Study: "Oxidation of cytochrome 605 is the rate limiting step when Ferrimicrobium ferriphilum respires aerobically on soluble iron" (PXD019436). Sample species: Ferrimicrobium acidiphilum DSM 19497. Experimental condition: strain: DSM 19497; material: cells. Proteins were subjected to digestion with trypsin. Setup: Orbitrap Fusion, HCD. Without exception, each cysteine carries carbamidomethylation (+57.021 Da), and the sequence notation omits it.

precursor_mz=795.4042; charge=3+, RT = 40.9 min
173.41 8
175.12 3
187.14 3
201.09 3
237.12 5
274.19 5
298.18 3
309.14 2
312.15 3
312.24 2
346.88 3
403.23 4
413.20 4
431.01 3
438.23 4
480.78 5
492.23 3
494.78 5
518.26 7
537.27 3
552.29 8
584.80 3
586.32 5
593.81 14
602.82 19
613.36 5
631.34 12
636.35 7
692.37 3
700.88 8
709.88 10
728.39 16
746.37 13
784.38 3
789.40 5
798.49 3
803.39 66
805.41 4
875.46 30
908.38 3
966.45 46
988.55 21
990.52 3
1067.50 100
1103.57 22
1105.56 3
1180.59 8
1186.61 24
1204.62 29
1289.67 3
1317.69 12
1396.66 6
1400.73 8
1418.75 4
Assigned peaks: [(175.12, "y1 +R"), (274.19, "y2 +V"), (403.23, "y3 +E"), (518.26, "y4 +D"), (631.34, "y5 +I"), (746.37, "y6 +D"), (803.39, "y7 +G"), (966.45, "y8 +Y"), (1067.50, "y9 +T"), (1180.59, "y10 +I"), (1396.66, "y12 +DT"), (613.36, "b5"), (728.39, "b6 +D"), (875.46, "b7 +F"), (438.23, "b7^2"), (988.55, "b8 +I"), (494.78, "b8^2"), (1103.57, "b9 +D"), (552.29, "b9^2"), (1204.62, "b10 +T"), (602.82, "b10^2"), (1317.69, "b11 +I"), (1418.75, "b12 +T"), (709.88, "b12^2"), (1105.56, "b19^2"), (1186.61, "b10-H2O"), (593.81, "b10-H2O^2"), (1400.73, "b12-H2O"), (700.88, "b12-H2O^2"), (789.40, "p-H2O^3")]
Top hit: LRETIDFIDTITYGDIDEVR, high
Theoretical neutral mass: 2383.1907 Da
Mass error: +0.0 ppm
Intensity explained: 86%
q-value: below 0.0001
From protein: ER-bound oxygenase mpaB/mpaB'/Rubber oxygenase catalytic domain-containing protein (FEAC_25090, A0A0D8FU16)
Organism: Ferrimicrobium acidiphilum